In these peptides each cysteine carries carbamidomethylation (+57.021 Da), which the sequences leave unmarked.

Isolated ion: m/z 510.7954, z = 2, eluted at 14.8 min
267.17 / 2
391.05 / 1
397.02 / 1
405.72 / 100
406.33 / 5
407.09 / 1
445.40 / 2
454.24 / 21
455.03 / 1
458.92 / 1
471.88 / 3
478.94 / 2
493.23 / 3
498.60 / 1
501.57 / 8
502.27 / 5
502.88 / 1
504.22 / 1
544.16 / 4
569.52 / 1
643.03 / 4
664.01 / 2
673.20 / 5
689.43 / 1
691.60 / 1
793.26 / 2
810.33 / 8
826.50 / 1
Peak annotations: 544.16 = y5, 673.20 = y6 +E, 810.33 = y7 +H, 405.72 = y7(2+), 454.24 = y8(2+) +P, 501.57 = parent-18(2+)
Suggested sequence: IPHEVLNAK
Estimated probability: 0.99
Modifications: none | Calculated monoisotopic mass: 1019.5764 Da | Mass error: -0.1 ppm | Cleavages seen: 4 of 8 | Protein: Protein translocase subunit SecA (secA, B2UPV6) | Order not fixed by the main ion series: V5-K9

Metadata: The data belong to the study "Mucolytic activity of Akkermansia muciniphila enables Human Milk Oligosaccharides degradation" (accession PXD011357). The sample is from Akkermansia muciniphila ATCC BAA-835. Sample conditions: strain: Muc T (ATCC BAA-835); material: cells; genotype: wild type; medium: basal medium with 0.5% purified mucin; time: 15 h. The digest was prepared with trypsin. The mass spectrometer used was LTQ Orbitrap, with CID as the fragmentation method. Low-resolution MS/MS; allow 0.5 m/z on fragment masses.